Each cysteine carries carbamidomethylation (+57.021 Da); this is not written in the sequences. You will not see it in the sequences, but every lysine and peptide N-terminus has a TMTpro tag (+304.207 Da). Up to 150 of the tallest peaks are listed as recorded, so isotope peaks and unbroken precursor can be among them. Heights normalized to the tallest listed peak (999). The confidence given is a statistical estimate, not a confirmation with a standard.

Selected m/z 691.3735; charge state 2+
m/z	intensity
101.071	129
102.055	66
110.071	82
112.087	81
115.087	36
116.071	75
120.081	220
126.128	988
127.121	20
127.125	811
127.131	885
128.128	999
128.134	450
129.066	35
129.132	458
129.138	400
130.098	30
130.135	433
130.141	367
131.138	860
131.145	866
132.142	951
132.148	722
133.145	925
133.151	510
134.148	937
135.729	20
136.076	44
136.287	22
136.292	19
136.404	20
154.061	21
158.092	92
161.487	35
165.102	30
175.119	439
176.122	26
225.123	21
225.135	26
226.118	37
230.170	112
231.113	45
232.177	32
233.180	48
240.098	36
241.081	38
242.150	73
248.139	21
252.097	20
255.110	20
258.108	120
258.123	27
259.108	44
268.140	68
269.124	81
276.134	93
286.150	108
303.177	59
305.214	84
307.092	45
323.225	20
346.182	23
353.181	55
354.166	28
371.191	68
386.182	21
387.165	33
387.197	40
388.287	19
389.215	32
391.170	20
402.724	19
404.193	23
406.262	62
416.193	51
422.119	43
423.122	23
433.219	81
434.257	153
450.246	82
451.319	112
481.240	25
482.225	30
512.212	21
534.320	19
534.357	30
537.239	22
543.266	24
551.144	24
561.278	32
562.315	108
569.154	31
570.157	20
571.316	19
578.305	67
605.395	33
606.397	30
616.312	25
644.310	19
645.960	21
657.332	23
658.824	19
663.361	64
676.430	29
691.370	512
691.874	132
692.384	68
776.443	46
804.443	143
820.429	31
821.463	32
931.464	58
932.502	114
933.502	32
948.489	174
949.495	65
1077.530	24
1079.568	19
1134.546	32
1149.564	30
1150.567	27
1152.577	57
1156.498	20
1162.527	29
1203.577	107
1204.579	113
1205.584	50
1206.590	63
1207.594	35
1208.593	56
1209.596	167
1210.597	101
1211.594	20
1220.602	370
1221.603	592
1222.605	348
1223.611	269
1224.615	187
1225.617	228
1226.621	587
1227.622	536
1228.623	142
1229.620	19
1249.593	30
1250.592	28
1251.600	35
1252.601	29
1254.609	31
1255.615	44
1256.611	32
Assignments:
- imm(Q), 101.071
- imm(E), 102.055
- imm(R-17), 112.087
- imm(F), 120.081
- reporter, 126.128
- reporter, 127.121
- reporter, 127.125
- reporter, 127.131
- reporter, 128.128
- reporter, 128.134
- reporter, 129.132
- reporter, 129.138
- reporter, 130.135
- reporter, 130.141
- reporter, 131.138
- reporter, 131.145
- reporter, 132.142
- reporter, 132.148
- reporter, 133.145
- reporter, 133.151
- reporter, 134.148
- y1-17, 158.092
- y1, 175.119
- y1+i, 176.122
- y2-17, 286.150
- y2, 303.177
- cleaved tag, 305.214
- int QEL-18, 353.181
- int QEL, 371.191
- int LQF, 389.215
- int QFQ, 404.193
- a1, 406.262
- y3-17, 433.219
- b1, 434.257
- y3, 450.246
- a2, 534.320
- y4-17, 561.278
- b2, 562.315
- y4, 578.305
- a3, 663.361
- precursor(2+), 691.370
- precursor(2+)+i, 691.874
- a4, 776.443
- b4, 804.443
- y6, 820.429
- y7-17, 931.464
- b5, 932.502
- b5+i, 933.502
- y7, 948.489
- y7+i, 949.495
- b6, 1079.568
What it could be:
1. EQELQFQR (confident, 99%)
Chemical formula: C54[13C]7H97N15[15N]2O19
Backbone bonds with an ion: 6 of 7
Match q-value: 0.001
Source protein: Plakophilin-4 (PKP4, Q99569)
Location: 43-50
Neutral mass: 1380.732 Da
Stretches of unproven order: E3-L4

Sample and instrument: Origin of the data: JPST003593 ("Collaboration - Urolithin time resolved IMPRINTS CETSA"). Species: Homo sapiens. The sample: strain: HEK293; material: cells; fraction: 2. Protein cleavage by trypsin. The instrument was Q Exactive, and the fragmentation method was HCD.